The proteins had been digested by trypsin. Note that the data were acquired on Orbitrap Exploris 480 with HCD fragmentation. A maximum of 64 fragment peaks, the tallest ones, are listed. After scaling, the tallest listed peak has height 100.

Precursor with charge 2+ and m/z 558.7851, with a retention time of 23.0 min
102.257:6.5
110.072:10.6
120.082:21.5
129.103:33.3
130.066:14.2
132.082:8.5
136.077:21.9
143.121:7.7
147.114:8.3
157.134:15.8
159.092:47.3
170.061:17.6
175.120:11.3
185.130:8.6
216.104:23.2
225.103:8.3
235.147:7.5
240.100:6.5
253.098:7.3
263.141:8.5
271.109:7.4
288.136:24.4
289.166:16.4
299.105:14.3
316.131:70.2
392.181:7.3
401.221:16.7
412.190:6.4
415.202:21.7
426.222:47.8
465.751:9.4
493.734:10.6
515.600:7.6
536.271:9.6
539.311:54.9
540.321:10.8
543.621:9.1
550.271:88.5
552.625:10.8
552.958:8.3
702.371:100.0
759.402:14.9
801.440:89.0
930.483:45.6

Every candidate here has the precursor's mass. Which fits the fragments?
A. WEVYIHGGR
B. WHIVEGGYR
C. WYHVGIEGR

Option A, WEVYIHGGR.

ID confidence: high, 99%
Identified fragments: 110.072 (H immonium) | 136.077 (Y immonium) | 159.092 (W immonium) | 175.120 (y1) | 235.147 (VY-CO internal) | 263.141 (VY internal) | 288.136 (a2) | 289.166 (y3) | 316.131 (b2) | 392.181 (EVY internal) | 401.221 (y7^2) | 415.202 (b3) | 426.222 (y4) | 465.751 (y8^2) | 539.311 (y5) | 550.271 (prec-NH3^2) | 702.371 (y6) | 801.440 (y7) | 930.483 (y8)